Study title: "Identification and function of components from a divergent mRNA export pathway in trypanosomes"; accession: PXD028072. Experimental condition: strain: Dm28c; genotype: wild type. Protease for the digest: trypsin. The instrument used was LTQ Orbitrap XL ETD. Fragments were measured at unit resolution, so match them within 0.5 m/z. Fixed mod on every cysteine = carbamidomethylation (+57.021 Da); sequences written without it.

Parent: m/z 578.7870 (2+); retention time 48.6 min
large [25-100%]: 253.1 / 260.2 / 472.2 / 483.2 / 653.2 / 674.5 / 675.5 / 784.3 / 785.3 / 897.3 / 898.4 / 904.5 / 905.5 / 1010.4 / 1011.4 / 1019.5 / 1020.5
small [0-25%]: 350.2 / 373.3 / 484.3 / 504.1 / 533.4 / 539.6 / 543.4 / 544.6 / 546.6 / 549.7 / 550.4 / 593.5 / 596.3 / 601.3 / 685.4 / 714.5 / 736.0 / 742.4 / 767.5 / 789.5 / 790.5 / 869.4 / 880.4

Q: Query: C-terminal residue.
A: Lysine, K.

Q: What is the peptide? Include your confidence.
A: HDDDLGMLLK, high, 99%

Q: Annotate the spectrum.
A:
253.1  b2
260.2  y2
350.2  b3-H2O
373.3  y3
483.2  b4
484.3  b4 isotope
543.4  y5-H2O
596.3  b5
653.2  b6
674.5  y6
675.5  y6 isotope
784.3  b7
785.3  b7 isotope
789.5  y7
790.5  y7 isotope
869.4  a8
897.3  b8
898.4  b8 isotope
904.5  y8
905.5  y8 isotope
1010.4  b9
1011.4  b9 isotope
1019.5  y9
1020.5  y9 isotope

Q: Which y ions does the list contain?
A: y2, y3, y6, y7, y8 and y9.

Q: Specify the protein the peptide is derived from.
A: Histone H2A (P35066), residues 93 to 102 (not unique: other genes encoding it, 12).

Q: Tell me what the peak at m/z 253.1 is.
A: The signal at m/z 253.1 corresponds to b2, namely the first 2 residues (HD), charge 1+.

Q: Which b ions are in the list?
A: b2, b4, b5, b6, b7, b8 and b9.